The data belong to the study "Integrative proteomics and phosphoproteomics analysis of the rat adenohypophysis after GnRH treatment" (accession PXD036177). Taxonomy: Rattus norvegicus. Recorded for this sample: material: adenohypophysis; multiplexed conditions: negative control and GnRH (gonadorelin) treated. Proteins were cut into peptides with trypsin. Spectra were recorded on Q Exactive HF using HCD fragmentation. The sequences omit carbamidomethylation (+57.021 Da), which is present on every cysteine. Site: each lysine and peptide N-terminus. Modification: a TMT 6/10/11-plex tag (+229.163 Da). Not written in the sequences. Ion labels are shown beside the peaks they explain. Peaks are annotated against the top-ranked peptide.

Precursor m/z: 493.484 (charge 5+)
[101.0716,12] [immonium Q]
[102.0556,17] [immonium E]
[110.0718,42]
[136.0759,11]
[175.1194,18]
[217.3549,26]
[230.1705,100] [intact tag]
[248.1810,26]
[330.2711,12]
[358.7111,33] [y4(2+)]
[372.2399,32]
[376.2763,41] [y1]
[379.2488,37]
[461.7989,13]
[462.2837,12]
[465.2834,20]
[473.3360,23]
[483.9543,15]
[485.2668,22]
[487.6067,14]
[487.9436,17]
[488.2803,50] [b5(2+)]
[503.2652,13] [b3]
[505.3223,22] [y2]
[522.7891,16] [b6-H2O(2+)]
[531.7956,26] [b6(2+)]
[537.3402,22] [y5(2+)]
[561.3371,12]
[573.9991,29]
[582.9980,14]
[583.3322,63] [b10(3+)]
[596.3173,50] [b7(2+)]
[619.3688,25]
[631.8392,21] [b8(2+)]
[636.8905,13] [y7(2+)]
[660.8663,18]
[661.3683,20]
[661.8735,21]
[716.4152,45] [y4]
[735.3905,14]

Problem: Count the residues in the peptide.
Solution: 14 residues.

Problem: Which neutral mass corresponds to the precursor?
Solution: Taking the proton mass 1.00728 off the m/z and then multiplying by 5 gives 2462.384 Da.

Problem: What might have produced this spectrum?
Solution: ESGDKSEAQKPNEK (secure)

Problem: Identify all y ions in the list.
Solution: y1, y2, y4, y5 and y7.

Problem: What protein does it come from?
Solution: Hypoxia up-regulated protein 1 (Hyou1, Q63617), residues 656 to 669.

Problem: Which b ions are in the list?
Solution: b3, b5, b6, b7, b8 and b10.